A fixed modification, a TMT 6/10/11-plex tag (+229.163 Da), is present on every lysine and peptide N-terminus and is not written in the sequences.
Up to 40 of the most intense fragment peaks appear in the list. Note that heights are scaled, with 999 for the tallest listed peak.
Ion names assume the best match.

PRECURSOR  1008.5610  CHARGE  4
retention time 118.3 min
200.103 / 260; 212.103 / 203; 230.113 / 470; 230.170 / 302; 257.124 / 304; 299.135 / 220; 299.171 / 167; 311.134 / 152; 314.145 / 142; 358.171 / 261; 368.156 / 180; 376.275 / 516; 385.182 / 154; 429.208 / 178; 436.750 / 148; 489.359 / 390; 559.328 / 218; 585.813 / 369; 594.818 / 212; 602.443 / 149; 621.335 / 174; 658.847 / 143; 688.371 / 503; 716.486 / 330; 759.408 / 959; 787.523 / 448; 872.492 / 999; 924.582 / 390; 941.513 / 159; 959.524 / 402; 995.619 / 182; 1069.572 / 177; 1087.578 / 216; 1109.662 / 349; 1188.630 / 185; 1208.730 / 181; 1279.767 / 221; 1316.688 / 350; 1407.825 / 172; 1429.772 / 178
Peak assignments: 200.103 (internal-QA), 212.103 (internal-QT-H2O), 230.113 (internal-QT), 230.170 (whole tag), 257.124 (internal-QQ), 299.171 (internal-VAQ), 314.145 (internal-AQN), 358.171 (internal-TQQ), 376.275 (y1), 385.182 (internal-AQNA), 429.208 (internal-TQQA), 489.359 (y2), 559.328 (b3), 602.443 (y3), 688.371 (b4), 716.486 (y4), 759.408 (b5), 787.523 (y5), 872.492 (b6), 924.582 (y6), 941.513 (b7-H2O), 959.524 (b7), 995.619 (y7), 1069.572 (b8-H2O), 1087.578 (b8), 1109.662 (y8), 1188.630 (b9), 1208.730 (y9), 1279.767 (y10), 1316.688 (b11), 1407.825 (y11), 1429.772 (b12)
Candidates, best first:
1. SLEEALSQTAGITQQAIVAQNAAVQAVNAHANILK (very high)
Molecular formula: C169[13C]8H298N48[15N]2O56 | Calculated monoisotopic mass: 4030.2217 Da | Mass error: -1.7 ppm | Backbone bonds with an ion: 20 of 34

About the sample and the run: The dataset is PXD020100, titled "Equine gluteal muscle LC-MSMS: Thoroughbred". Sample organism: Equus caballus. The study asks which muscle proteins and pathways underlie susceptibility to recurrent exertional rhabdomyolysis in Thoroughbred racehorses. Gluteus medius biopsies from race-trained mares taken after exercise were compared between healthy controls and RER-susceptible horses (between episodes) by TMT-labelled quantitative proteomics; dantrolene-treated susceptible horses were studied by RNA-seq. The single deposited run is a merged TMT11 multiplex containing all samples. Conditions of this sample: strain: Thoroughbred; material: gluteus medius muscle; mixed groups: 5 RER-susceptible and 5 control horses in one TMT11 multiplex. Protein cleavage by trypsin. Instrument for these spectra: Q Exactive HF.